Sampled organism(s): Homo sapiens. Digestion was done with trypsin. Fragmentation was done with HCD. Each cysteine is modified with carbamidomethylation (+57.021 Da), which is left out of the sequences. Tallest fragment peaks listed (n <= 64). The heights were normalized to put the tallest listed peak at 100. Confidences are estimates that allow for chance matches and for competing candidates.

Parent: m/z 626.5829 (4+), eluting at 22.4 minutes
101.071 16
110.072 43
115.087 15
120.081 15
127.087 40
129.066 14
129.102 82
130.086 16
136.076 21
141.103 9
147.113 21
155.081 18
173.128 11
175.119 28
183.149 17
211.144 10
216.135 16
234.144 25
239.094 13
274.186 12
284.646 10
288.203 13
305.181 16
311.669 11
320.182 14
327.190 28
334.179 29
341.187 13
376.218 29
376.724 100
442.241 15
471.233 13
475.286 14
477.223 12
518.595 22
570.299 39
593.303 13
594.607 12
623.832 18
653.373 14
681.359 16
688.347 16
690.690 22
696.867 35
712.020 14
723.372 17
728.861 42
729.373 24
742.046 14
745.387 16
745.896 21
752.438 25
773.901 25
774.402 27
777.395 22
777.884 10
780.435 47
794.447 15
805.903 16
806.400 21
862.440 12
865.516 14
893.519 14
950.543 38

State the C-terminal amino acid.
K, lysine.

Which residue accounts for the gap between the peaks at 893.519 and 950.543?
A difference of 57.024 is observed; it matches glycine (G), residue mass 57.021.

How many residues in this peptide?
The peptide is 23 residues long.

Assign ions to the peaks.
147.113 is y_1+ +K, 234.144 is y_2+ +S, 305.181 is y_3+ +A, 376.218 is y_4+ +A, 475.286 is y_5+ +V, 728.861 is y_13++, 777.395 is y_14++ +P, 518.595 is y_14+++, 805.903 is y_15++ +G, 862.440 is y_16++ +L, 442.241 is b_4+, 570.299 is b_5+ +Q, 334.179 is b_6++ +P, 780.435 is b_7+ +L, 893.519 is b_8+ +L, 950.543 is b_9+ +G, 130.086 is y_1-NH3+, 216.135 is y_2-H2O+, 696.867 is y_13-CH4SO++, 745.387 is y_14-CH4SO++, 773.901 is y_15-CH4SO++, 129.102 is a_2+, 752.438 is a_7+, 127.087 is int GP-CO, 155.081 is int GP, 183.149 is int PL-CO, 211.144 is int PL, 471.233 is int GERQ, 101.071 is imm Q, 110.072 is imm H, 774.402 is y_15-CH4SO++ isotope, 806.400 is y_15++ isotope

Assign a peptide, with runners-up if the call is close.
VGERQPLLGPPESM[+15.9949]REHVVAASK
Probability correct: 99%
Competing matches: n/a

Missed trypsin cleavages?
2, located after R4 and R15.

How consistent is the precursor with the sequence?
Calculated m/z: 626.5826; error: +0.5 ppm.

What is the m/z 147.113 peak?
m/z: 147.113 | Ion: y_1+ | Description: the last residue (K), charge 1+

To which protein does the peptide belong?
Eukaryotic translation initiation factor 3 subunit C-like protein (EIF3CL, B5ME19), residues 721 to 743; it is shared, with other genes numbering 1.